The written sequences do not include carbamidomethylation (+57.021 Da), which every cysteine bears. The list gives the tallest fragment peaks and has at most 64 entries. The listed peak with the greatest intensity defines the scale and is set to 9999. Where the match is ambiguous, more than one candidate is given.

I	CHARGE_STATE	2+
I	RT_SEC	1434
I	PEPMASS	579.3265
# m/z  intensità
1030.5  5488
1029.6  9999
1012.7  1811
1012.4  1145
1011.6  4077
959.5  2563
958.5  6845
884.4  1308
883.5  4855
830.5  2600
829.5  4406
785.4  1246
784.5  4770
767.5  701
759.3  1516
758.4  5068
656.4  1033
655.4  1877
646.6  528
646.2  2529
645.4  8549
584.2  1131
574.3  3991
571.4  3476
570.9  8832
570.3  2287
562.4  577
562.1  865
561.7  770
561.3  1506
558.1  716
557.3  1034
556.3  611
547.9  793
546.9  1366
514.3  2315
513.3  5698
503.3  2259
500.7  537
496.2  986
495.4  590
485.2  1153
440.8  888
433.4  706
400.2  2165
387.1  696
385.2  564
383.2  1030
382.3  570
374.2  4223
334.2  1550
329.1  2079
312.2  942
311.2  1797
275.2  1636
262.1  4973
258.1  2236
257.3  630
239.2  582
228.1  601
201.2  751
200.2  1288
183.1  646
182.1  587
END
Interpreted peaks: 275.2 [y2+ +QK], 374.2 [y3+ +V], 503.3 [y4+ +E], 574.3 [y5+ +A], 645.4 [y6+ +A], 758.4 [y7+ +L], 829.5 [y8+ +A], 958.5 [y9+ +E], 1029.6 [y10+ +A], 200.2 [b2+ +KA], 329.1 [b3+ +E], 400.2 [b4+ +A], 513.3 [b5+ +L], 584.2 [b6+ +A], 655.4 [b7+ +A], 784.5 [b8+ +E], 883.5 [b9+ +V], 1011.6 [b10+ +Q], 258.1 [y2-NH3+], 557.3 [y5-NH3+], 182.1 [b2-H2O+], 183.1 [b2-NH3+], 311.2 [b3-H2O+], 382.3 [b4-H2O+], 383.2 [b4-NH3+], 495.4 [b5-H2O+], 496.2 [b5-NH3+], 767.5 [b8-NH3+], 570.3 [p-H2O++], 514.3 [b5+ 13C], 646.2 [y6+ 13C], 656.4 [b7+ 13C], 759.3 [y7+ 13C], 785.4 [b8+ 13C], 830.5 [y8+ 13C], 884.4 [b9+ 13C], 959.5 [y9+ 13C], 1030.5 [y10+ 13C]
Shortlist:
1. KAEALAAEVQK (99%)
Explained intensity: 74% | Bonds covered: 10 of 10 | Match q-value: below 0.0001 | Source protein: Methyl-accepting transducer domain-containing protein (AB1Y20_013149, A0AB34IMR1) | Organism: Prymnesium parvum | Observed mass: 1156.638 Da

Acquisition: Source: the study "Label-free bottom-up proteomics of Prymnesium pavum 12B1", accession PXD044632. The analysed material came from Prymnesium parvum. The sample: strain: 12B1; material: lyophilized cell pellet; extract: tryptic peptides (urea/SDS lysate). Peptides were produced with trypsin as the protease. Acquisition: CID on Orbitrap Fusion. Expect fragment mass errors of up to 0.5 m/z.